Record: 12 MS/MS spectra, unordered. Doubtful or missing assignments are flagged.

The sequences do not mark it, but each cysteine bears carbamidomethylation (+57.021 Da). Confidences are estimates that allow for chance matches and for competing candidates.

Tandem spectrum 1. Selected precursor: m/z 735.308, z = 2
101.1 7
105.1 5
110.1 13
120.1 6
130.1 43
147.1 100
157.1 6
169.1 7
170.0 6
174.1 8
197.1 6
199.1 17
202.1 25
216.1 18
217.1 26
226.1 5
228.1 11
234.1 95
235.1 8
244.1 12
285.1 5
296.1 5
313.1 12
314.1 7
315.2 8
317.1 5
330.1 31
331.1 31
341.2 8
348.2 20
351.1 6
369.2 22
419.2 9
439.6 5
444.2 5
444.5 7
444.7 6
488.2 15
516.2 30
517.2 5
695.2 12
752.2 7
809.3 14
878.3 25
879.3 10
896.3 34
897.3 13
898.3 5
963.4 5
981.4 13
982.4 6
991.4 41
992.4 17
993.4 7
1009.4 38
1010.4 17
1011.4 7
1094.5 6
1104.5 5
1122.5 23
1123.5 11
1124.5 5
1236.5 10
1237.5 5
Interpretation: unidentified

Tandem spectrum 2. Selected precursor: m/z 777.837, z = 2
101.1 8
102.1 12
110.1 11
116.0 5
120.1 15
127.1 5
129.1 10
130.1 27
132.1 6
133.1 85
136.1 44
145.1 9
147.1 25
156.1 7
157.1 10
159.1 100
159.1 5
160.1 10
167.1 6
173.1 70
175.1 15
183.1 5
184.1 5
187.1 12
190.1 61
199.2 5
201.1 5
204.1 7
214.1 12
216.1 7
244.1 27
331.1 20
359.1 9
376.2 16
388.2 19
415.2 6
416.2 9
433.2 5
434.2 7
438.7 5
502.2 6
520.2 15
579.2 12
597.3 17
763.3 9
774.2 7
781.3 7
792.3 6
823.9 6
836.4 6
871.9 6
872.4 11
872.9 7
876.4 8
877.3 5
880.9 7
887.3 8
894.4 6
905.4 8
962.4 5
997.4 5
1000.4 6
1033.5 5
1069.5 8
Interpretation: no reliable match

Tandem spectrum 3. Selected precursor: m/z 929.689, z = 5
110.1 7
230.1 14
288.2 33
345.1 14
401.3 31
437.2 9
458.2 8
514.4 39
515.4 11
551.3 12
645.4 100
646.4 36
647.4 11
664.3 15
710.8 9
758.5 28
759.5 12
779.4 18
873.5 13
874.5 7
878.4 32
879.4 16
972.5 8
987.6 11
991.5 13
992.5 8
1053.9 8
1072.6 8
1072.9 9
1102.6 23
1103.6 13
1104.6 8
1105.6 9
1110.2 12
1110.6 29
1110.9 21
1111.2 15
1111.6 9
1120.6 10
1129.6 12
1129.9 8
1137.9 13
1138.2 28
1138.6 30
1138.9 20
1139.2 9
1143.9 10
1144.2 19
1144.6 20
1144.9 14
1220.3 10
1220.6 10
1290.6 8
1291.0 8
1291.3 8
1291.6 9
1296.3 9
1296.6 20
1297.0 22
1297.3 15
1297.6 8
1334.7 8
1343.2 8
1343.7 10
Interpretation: unknown

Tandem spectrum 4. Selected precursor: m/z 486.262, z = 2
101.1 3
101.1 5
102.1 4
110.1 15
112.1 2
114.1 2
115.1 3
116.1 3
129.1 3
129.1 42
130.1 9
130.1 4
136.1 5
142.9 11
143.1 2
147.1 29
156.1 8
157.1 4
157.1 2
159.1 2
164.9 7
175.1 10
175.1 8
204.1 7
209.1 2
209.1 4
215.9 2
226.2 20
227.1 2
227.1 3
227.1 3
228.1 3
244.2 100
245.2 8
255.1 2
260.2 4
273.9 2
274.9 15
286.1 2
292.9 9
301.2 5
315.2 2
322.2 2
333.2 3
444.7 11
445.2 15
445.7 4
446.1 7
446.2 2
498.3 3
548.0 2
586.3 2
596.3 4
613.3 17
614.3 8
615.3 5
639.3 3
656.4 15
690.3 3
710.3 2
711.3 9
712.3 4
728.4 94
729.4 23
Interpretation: RSY[Phospho]PKIK
Match probability: 0.60
Alternatives: RS[Phospho]YPKIK, probability 0.20; something else, probability 0.20
The fragments leave the site open.
Assignments for the leading candidate: 129.1 [a1 or y1-H2O], 147.1 [y1], 226.2 [b2-H2O], 244.2 [b2], 260.2 [y2], 292.9 [b4²⁺], 711.3 [y5-NH3], 728.4 [y5], 729.4 [y5+i]

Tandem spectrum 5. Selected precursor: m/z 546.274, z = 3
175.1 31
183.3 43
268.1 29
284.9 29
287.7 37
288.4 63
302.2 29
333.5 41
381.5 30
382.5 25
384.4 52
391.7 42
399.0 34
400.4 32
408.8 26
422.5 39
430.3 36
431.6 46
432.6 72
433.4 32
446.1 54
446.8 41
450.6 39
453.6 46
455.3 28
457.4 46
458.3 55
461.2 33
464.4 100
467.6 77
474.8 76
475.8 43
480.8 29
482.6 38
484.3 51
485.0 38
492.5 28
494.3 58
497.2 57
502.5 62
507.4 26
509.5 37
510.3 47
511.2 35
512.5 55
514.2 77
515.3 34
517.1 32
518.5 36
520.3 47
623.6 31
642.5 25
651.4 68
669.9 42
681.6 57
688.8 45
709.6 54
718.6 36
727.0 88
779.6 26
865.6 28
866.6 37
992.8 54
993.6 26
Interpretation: no reliable match

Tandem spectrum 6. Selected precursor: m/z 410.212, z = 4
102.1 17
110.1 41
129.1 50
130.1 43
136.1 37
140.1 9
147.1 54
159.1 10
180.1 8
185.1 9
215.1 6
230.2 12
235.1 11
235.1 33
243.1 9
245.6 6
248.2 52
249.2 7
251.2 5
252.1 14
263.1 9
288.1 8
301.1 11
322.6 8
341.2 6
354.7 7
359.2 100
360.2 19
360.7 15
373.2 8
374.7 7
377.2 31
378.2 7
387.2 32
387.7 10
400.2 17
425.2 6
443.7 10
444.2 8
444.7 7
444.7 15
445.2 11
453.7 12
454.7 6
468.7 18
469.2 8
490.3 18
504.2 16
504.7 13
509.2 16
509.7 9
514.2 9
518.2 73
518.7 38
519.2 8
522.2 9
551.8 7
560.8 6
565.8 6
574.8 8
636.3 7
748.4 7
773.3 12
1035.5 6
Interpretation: unassigned

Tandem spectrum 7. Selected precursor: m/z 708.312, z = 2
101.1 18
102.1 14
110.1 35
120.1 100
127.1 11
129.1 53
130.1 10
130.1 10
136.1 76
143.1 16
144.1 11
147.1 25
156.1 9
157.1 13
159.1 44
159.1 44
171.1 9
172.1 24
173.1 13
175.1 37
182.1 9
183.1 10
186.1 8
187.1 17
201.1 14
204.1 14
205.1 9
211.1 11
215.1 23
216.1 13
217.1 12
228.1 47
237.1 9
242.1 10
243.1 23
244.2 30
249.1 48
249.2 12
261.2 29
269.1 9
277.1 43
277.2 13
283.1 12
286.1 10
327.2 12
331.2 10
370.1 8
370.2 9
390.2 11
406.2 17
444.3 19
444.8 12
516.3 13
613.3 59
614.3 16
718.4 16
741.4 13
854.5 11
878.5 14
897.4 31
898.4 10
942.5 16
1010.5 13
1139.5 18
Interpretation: no reliable match

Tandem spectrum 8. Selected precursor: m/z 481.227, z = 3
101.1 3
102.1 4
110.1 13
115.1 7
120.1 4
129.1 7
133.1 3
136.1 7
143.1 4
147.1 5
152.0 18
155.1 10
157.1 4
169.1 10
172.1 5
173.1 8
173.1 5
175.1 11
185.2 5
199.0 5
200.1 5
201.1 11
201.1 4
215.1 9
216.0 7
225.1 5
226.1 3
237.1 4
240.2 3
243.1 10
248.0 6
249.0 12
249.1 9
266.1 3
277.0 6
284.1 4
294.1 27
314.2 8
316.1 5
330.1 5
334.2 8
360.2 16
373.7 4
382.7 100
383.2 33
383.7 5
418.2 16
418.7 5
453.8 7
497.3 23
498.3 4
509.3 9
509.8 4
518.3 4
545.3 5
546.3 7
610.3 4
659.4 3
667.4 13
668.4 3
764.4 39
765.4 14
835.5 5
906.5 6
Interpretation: unassigned

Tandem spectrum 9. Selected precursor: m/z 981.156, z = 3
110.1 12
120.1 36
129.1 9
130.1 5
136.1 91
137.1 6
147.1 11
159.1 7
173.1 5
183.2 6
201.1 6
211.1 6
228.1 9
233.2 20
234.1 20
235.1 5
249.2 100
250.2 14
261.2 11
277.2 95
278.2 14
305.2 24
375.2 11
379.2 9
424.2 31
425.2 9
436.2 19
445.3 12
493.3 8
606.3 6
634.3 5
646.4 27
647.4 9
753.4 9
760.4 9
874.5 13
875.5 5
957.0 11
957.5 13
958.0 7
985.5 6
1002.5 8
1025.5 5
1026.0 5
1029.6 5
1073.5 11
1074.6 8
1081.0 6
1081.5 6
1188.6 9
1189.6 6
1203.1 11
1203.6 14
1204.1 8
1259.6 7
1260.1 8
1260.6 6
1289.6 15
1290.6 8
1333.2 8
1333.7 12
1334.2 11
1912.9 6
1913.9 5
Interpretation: no peptide assigned

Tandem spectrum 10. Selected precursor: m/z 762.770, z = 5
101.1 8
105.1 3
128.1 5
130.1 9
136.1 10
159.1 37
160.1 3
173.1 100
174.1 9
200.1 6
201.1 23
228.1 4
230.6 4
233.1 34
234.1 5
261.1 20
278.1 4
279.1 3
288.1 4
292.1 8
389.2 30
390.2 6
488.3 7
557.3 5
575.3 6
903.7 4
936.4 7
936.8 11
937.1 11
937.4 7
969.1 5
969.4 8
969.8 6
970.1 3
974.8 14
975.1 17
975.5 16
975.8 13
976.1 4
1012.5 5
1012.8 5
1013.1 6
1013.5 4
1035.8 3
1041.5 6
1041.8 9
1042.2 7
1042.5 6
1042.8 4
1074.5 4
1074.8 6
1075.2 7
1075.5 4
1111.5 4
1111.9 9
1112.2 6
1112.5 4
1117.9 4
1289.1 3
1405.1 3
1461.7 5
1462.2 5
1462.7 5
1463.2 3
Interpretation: unidentified

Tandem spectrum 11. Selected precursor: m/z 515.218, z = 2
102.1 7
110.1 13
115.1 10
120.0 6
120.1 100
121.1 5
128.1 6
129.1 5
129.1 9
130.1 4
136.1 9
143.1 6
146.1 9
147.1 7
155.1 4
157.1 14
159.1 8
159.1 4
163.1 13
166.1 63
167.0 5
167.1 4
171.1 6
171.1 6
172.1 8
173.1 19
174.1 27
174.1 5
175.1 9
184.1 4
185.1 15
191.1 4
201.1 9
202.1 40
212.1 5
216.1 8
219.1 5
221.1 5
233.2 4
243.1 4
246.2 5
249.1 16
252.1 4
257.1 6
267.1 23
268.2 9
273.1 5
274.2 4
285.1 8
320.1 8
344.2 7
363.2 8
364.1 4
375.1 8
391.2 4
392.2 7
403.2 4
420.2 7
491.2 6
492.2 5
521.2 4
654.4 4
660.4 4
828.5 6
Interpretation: unknown

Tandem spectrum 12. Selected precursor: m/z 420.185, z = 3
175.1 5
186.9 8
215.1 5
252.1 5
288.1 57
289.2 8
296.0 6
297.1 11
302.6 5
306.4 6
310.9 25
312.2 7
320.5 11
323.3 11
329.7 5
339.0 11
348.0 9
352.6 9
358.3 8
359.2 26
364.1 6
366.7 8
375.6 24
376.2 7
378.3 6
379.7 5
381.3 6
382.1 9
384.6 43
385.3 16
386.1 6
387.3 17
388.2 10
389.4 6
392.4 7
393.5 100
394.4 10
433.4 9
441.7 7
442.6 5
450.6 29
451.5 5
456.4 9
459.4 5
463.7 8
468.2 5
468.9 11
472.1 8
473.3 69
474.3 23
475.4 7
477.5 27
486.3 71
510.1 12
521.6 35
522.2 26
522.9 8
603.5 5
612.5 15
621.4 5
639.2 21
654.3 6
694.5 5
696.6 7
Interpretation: VLTPS[Phospho]DT[Phospho]PLR
Match probability: 0.55
Alternatives: VLT[Phospho]PS[Phospho]DTPLR, probability 0.25; VLT[Phospho]PSDT[Phospho]PLR, probability 0.15
The fragments leave the site open.
Assignments for the leading candidate: 175.1 [y1], 288.1 [y2], 385.3 [y3], 468.2 [y4-H3PO4], 473.3 [y7²⁺], 486.3 [b8²⁺]

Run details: Species: Oryza sativa. Measurements were performed with LTQ Orbitrap Velos as the instrument. Expect fragment mass errors of up to 0.5 m/z.